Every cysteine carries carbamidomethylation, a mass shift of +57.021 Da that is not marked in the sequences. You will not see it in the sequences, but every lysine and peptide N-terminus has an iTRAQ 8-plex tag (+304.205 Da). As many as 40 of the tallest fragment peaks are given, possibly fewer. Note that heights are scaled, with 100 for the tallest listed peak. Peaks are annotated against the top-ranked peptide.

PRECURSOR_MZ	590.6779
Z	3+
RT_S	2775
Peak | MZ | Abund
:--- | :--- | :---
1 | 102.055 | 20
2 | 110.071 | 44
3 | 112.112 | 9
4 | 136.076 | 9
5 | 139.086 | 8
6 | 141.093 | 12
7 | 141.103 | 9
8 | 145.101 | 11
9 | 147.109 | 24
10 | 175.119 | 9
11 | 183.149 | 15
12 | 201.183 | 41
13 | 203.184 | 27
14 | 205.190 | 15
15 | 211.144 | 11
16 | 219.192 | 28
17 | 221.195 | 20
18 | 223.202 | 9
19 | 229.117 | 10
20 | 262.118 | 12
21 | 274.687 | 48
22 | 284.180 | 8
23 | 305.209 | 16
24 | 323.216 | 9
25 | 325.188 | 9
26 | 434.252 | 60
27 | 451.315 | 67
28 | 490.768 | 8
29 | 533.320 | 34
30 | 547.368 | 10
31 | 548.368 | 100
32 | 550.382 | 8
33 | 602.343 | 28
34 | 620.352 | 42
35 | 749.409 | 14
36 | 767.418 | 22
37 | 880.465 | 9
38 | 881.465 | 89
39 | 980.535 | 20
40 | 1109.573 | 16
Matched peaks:
102.055	E immonium
183.149	IP-CO internal
211.144	IP internal
229.117	VE internal
262.118	FN internal
274.687	y2^2+
305.209	cleaved tag
434.252	b1
451.315	y1
533.320	b2
548.368	y2
602.343	b3-H2O
620.352	b3
749.409	b4-H2O
767.418	b4
881.465	b5
980.535	b6
1109.573	b7
Sequence: EVSFNVEIPK
Posterior probability: 99%
Mods: only the fixed ones
Calculated mass: 1769.0185 Da
Error: -3.7 ppm
Matched intensity: 65%
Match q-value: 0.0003

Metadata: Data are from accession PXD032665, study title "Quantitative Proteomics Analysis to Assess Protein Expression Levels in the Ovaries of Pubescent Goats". Taxonomy: Capra hircus. Conditions of this sample: strain: Anhui white goat; material: ovary; itraq mix: prepubertal and pubertal ovaries. Protease for the digest: trypsin. The peptides were measured on Q Exactive HF.